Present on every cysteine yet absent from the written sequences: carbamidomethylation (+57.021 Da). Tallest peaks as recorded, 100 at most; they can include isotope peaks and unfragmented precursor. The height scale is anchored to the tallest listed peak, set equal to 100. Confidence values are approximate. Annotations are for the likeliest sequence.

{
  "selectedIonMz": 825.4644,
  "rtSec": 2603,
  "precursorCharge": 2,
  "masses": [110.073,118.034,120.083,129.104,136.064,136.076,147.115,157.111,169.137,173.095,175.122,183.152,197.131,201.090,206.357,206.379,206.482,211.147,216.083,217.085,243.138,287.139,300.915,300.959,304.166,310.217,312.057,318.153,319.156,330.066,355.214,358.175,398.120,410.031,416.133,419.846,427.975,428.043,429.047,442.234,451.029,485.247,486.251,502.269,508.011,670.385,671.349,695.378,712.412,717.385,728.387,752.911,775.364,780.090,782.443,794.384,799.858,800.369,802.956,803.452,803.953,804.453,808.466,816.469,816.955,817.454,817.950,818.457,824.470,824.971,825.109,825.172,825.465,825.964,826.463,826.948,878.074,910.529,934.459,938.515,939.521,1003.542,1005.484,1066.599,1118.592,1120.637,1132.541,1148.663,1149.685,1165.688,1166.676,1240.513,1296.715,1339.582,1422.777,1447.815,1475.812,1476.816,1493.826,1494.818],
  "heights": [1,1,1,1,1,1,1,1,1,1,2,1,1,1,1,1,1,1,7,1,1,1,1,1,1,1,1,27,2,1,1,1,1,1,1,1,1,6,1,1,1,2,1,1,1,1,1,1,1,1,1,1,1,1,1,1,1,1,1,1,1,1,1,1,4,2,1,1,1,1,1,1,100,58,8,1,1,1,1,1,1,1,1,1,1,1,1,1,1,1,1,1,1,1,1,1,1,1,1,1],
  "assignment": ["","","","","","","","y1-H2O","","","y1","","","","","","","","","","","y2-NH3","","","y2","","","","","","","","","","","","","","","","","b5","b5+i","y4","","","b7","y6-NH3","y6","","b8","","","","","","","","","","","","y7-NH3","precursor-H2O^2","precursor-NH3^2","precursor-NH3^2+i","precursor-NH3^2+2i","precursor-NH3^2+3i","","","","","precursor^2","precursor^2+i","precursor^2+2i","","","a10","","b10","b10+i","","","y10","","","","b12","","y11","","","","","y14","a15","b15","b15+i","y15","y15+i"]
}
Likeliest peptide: RAGAEVSGPIPLPTER
Confidence: fairly high
Chemical formula: C71H120N22O23
Calculated mass: 1648.8897 Da
Precursor mass error: +14.9 ppm
Intensity explained: 76%
Bonds covered: 10 of 15
Protein match: Small ribosomal subunit protein uS10 (rpsJ, A0A1D2KGY6)
Protein positions: 31-46
Species: Brochothrix thermosphacta
Observed mass: 1648.914 Da
Residues whose order the peaks leave open: G3-E5, P9-I10, P11-L12, P13-T14

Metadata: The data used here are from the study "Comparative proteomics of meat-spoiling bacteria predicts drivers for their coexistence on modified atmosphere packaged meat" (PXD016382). Sample details: material: bacterial cells; medium: meat simulation medium; time: exponential growth phase. Protease used: trypsin. MS2 spectra: HCD, acquired on Q Exactive HF-X.